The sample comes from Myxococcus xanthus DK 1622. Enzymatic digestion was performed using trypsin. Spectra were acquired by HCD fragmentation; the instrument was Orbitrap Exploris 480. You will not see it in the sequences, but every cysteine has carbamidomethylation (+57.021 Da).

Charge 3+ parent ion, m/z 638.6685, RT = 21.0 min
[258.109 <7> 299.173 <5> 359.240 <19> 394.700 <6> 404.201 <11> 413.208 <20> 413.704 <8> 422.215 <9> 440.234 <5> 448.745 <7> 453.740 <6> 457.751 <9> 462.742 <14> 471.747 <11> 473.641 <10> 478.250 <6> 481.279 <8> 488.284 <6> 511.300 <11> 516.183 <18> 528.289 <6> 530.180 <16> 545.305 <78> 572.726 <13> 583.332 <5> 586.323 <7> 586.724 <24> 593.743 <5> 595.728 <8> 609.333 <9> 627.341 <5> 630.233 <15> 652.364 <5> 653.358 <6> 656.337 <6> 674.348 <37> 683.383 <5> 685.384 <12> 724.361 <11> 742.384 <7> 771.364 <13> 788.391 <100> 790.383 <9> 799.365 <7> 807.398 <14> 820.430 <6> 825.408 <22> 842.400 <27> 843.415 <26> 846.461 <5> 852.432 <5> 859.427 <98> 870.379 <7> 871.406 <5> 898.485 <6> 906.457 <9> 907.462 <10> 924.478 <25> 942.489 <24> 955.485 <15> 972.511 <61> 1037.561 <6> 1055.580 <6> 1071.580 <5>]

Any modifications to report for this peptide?
Negative.

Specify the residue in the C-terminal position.
R = arginine.

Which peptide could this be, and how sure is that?
EQKLQDTVLANEGEIAR, high

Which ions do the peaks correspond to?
{"y3": 359.240, "y4": 488.284, "y5": 545.305, "y6": 674.348, "y7": 788.391, "y7 2+": 394.700, "y8": 859.427, "y9": 972.511, "y10": 1071.580, "b2": 258.109, "b5": 627.341, "b7": 843.415, "b7 2+": 422.215, "b8": 942.489, "b8 2+": 471.747, "b9": 1055.580, "b9 2+": 528.289, "y6-H2O": 656.337, "y7-NH3": 771.364, "y8-NH3": 842.400, "y9-NH3": 955.485, "y9-NH3 2+": 478.250, "y15-NH3 2+": 820.430, "b4-H2O": 481.279, "b5-H2O": 609.333, "b6-H2O": 724.361, "b7-H2O": 825.408, "b7-H2O 2+": 413.208, "b7-NH3 2+": 413.704, "b8-H2O": 924.478, "b8-H2O 2+": 462.742, "b9-H2O": 1037.561, "int. LAN": 299.173}

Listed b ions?
b2, b5, b7, b8 and b9.